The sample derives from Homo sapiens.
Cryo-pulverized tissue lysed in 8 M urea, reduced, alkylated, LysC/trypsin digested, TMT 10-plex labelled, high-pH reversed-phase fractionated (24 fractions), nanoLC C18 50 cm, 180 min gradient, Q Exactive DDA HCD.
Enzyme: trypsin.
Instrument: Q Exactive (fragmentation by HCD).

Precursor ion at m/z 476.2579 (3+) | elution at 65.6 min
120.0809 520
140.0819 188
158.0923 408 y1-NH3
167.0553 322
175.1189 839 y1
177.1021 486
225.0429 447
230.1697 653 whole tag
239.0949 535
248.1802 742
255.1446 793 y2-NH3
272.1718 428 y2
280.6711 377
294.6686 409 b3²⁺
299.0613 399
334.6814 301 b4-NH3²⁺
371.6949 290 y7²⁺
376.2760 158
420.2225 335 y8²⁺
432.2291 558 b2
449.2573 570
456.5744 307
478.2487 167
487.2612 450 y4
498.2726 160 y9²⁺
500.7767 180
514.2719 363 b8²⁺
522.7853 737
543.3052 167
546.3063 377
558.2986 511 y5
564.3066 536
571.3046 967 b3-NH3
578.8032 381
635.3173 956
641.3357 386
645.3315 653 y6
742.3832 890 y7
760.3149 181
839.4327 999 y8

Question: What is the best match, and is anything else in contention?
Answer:
- [+229.1629]-SDRPPSASQPR (prob. 0.99)